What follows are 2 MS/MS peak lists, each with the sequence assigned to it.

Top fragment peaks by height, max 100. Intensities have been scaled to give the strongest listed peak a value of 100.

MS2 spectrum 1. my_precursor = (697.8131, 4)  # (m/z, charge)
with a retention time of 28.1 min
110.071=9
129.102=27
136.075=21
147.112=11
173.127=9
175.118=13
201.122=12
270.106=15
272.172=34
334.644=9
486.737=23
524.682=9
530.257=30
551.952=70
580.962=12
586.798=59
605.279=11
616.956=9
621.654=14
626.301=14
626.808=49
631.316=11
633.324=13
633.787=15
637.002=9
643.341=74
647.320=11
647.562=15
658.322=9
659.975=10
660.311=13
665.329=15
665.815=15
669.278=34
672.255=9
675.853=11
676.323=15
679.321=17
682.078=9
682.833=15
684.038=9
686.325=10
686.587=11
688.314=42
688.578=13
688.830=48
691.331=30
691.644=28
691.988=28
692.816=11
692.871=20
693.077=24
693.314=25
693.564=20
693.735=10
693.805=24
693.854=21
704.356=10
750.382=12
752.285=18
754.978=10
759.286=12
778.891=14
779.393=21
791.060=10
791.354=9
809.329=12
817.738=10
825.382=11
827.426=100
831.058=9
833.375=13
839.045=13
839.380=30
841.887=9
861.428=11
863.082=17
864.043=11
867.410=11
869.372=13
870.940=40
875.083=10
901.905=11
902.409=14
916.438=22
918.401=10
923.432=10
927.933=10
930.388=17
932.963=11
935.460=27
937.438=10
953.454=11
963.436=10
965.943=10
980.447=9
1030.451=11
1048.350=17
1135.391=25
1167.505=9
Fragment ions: 110.07: immonium H, 175.12: y1, 270.11: internal-PGD, 486.74: y13(2+), 524.68: b8(2+), 530.26: y14(2+), 551.95: y20(3+), 580.96: y21(3+), 586.80: y15(2+), 643.34: y16(2+), 672.26: b5, 692.87: y17(2+), 693.31: parent-H2O(4+), 693.56: parent-NH3(4+), 693.74: b12-H2O(2+), 750.38: y18(2+), 752.29: b13(2+), 759.29: b6, 778.89: y19(2+), 779.39: y19(2+) 13C, 791.35: b24(3+), 827.43: y20(2+), 870.94: y21(2+), 935.46: y22(2+), 1048.35: b8, 1135.39: b9
Possible sequences:
#1 HITC(cam)C(cam)SC(cam)ESPGDVLLSGRGGGGGGGGGAR (confidence 0.99)

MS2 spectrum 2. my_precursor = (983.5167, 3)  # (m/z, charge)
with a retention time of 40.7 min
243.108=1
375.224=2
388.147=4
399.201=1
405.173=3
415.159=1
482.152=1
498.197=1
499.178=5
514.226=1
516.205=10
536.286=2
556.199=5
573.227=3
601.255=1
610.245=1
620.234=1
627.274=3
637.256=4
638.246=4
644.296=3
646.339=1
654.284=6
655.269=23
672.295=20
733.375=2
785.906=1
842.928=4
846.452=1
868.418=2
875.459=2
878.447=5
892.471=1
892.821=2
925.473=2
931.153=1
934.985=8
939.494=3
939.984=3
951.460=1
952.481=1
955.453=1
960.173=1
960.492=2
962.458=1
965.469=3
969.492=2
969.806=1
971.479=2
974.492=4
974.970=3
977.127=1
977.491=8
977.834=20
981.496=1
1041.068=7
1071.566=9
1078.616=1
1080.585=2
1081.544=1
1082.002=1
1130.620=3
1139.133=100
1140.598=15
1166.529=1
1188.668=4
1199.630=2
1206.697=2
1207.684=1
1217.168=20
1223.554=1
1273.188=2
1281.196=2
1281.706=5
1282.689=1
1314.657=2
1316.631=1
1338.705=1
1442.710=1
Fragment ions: 243.11: internal-NQ, 375.22: y3, 388.15: b4, 399.20: internal-NQGV, 415.16: internal-DNQG, 498.20: b5-H2O, 499.18: b5-NH3, 516.21: b5, 536.29: y11(2+), 556.20: b6-NH3, 573.23: b6, 644.30: a7, 646.34: y6, 654.28: b7-H2O, 655.27: b7-NH3, 672.30: b7, 733.38: y7, 785.91: y15(2+), 842.93: y16(2+), 846.45: y8, 868.42: b9, 875.46: b17(2+), 878.45: y17(2+), 934.99: y18(2+), 939.49: b18(2+), 977.83: parent-NH3(3+), 981.50: b10, 1041.07: y20(2+), 1071.57: y11, 1080.59: b11, 1130.62: y22-NH3(2+), 1139.13: y22(2+), 1188.67: y23(2+), 1199.63: y12, 1217.17: y24(2+), 1281.20: y25(2+), 1281.71: y25(2+) 13C, 1314.66: y13, 1442.71: y14
Possible sequences:
#1 ASDNQGVPVLVLANKQDQPGALSAAEVEK (confidence 0.99)

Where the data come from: The sample: run type: standard. Fragmentation by HCD. No biological sample was used; the peptides were synthesised.